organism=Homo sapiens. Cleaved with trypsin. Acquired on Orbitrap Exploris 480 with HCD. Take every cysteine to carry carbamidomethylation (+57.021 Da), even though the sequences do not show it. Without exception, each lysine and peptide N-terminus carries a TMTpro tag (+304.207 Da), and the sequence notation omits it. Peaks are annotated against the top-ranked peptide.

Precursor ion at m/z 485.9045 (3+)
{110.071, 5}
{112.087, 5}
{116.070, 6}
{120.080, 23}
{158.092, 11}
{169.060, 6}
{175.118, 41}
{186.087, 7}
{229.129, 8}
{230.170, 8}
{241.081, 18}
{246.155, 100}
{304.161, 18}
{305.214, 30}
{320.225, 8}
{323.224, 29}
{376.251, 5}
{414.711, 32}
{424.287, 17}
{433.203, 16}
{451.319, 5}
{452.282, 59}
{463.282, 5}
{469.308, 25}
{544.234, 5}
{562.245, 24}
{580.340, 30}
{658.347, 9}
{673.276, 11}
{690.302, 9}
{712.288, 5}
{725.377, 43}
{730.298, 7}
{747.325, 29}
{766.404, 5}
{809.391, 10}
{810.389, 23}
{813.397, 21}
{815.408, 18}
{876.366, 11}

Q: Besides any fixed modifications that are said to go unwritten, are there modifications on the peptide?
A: No, none.

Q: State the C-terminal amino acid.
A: R = arginine.

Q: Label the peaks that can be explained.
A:
y1 +R	175.118
y2 +E	304.161
y3 +E	433.203
y4 +E	562.245
y5 +Q	690.302
y6 +G	747.325
y7 +E	876.366
b1 +F	452.282
b2 +Q	580.340
b4 +EG	766.404
y1-NH3	158.092
y4-H2O	544.234
y5-NH3	673.276
y6-NH3	730.298
a1	424.287
int. GQ	186.087
Imm-R-NH3	112.087
Imm-F	120.080
cleaved tag	305.214

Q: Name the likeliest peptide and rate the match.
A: FQEGQEEER
Match confidence: 99%

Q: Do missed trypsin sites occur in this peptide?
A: None were missed.

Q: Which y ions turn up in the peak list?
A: y1, y2, y3, y4, y5, y6 and y7.

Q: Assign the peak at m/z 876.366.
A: Ion: y7. m/z: 876.366. Corresponds to the last 7 residues (EGQEEER), charge 1+.

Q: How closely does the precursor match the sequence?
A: Theoretical m/z 485.9060; mass error -3.1 ppm.